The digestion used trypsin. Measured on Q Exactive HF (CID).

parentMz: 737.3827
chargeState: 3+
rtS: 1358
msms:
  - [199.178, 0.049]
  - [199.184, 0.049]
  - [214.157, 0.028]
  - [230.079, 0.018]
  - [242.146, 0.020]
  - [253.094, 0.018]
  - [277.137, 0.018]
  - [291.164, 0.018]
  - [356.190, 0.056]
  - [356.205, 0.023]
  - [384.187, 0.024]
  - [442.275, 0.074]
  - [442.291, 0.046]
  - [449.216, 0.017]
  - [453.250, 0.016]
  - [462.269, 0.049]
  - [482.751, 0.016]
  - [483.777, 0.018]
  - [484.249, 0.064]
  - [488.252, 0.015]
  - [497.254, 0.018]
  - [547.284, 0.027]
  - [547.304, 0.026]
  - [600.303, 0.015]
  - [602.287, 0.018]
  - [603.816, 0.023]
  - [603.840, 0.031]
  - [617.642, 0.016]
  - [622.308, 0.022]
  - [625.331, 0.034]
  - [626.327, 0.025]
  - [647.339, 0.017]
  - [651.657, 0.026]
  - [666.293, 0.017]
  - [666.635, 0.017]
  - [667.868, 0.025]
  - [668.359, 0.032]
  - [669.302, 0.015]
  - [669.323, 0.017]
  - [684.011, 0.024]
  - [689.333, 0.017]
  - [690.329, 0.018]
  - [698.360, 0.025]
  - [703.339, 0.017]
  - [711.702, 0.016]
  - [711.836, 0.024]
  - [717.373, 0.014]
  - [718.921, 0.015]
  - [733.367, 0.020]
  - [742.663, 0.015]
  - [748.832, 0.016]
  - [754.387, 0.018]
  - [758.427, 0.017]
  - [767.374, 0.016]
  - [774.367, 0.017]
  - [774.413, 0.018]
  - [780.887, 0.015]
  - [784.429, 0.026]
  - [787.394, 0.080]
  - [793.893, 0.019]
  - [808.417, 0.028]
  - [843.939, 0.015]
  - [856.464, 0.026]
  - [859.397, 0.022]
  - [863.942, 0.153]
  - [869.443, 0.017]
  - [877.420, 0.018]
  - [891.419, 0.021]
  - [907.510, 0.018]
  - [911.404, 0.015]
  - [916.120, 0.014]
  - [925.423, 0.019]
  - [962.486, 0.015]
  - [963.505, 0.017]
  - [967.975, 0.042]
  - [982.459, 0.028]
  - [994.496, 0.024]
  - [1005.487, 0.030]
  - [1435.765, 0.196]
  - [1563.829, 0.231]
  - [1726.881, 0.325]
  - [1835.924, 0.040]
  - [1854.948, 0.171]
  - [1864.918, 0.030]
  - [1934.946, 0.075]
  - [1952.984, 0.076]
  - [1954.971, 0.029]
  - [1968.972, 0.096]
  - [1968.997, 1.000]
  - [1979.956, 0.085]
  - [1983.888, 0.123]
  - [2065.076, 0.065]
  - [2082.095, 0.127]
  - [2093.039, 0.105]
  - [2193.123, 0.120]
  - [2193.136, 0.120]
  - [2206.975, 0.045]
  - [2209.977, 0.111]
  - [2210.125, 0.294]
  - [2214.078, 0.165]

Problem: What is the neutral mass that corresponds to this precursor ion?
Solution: The value is 2209.126 Da, the product of (m/z − 1.00728) and 3.

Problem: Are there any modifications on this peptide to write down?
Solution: Yes, the peptide is modified: carbamidomethylation on the N-terminus.

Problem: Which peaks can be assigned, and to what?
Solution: 442.275 (y4) | 907.510 (y8) | 547.284 (y10++) | 603.840 (y11++) | 667.868 (y12++) | 1435.765 (y13) | 1563.829 (y14) | 1726.881 (y15) | 863.942 (y15++) | 1854.948 (y16) | 1968.997 (y17) | 2082.095 (y18) | 242.146 (b2) | 356.190 (b3) | 484.249 (b4) | 2065.076 (y18-NH3) | 859.397 (b7-NH3) | 1864.918 (b16-NH3) | 214.157 (a2) | 2210.125 (prec)

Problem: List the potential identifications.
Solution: (+57.02)-ALNQYQTQLGEPRPDLGPR
Assignment confidence: 85%
Not ruled out: something else (15%)

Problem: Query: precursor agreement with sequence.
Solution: The theoretical m/z is 737.3819, which gives an error of +1.0 ppm.

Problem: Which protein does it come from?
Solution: Prolyl 3-hydroxylase 3 (P3h3, Q8CG70), residues 351 to 369.

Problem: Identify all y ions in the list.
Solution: y4, y8, y10, y11, y12, y13, y14, y15, y16, y17 and y18.